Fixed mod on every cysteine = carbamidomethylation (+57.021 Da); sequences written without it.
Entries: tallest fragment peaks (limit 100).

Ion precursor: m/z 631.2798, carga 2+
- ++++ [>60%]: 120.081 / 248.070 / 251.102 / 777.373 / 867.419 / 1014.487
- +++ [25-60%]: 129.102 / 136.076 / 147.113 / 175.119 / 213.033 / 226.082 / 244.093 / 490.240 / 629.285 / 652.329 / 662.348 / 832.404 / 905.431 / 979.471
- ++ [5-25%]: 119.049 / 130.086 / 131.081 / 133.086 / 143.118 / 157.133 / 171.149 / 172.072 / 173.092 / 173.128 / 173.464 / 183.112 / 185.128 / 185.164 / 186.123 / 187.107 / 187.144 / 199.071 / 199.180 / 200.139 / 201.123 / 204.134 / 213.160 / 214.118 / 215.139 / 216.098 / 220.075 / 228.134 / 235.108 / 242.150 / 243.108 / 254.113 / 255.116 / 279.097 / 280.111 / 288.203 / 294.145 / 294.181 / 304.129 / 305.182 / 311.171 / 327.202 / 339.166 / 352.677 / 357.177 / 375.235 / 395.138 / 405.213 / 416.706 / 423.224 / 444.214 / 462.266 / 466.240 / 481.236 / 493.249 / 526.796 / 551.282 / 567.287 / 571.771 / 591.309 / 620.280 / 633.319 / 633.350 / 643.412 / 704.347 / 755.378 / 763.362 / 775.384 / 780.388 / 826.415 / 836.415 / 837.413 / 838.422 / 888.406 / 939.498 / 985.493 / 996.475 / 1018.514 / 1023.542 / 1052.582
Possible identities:
1. SCFSQTQEFK (high, 99%)
Molecular formula: C54H80N14O19S
Theoretical neutral mass: 1260.5445 Da
Precursor error: +0.4 ppm
Intensity explained: 30%
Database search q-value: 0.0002
Observed mass: 1260.545 Da
Order taken from the database: S1-C2
Explained peaks:
1014.487: y8
248.070: b2
120.081: imm. F
867.419: y7
129.102: y1-H2O
147.113: y1
652.329: y5
294.181: y2
220.075: a2
780.388: y6
130.086: y1-NH3
423.224: y3
395.138: b3
763.362: y6-NH3
996.475: y8-H2O
551.282: y4
405.213: y3-H2O

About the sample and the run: Digest: trypsin. Mass spectrometer Orbitrap Fusion, fragmentation HCD.